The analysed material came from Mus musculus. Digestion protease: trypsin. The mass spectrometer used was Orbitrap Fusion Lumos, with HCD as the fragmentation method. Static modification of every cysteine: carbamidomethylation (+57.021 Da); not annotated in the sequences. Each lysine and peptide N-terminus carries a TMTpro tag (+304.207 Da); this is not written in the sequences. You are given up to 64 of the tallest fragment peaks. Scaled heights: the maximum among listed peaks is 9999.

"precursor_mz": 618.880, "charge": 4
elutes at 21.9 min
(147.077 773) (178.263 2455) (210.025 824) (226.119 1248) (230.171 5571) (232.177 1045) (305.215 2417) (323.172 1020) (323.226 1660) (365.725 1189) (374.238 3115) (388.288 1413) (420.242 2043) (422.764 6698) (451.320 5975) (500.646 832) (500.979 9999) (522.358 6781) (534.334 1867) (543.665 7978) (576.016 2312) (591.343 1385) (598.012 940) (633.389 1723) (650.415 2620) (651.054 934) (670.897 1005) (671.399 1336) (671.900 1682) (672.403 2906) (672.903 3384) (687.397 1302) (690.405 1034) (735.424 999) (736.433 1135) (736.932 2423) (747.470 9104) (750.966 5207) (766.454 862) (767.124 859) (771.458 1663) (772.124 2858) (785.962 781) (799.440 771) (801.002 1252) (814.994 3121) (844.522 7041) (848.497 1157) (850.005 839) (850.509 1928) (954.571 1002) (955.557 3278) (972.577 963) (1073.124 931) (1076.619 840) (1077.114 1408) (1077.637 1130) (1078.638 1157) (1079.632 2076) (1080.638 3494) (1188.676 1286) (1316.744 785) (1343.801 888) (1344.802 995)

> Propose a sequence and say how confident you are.
DKKTDQPPQAK (99%)

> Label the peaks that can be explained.
y1 at 451.32, y2 at 522.36, y3 at 650.42, y4 at 747.47, y4²⁺ at 374.24, y5 at 844.52, y5²⁺ at 422.76, y6 at 972.58, b1 at 420.24, b5²⁺ at 750.97, b5³⁺ at 500.98, b6²⁺ at 814.99, b6³⁺ at 543.67, b7³⁺ at 576.02, b9³⁺ at 651.05, y3-NH3 at 633.39, y4-NH3²⁺ at 365.73, y6-NH3 at 955.56, internal QP at 226.12, internal QPP at 323.17, tag ion at 305.22

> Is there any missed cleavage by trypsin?
After K2 and K3; 2 in total.

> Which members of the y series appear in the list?
y1, y2, y3, y4, y5 and y6.

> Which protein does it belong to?
Heat shock 70 kDa protein 4 (Hspa4, Q61316), residues 560 to 570.

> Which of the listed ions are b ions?
b1, b5, b6, b7 and b9.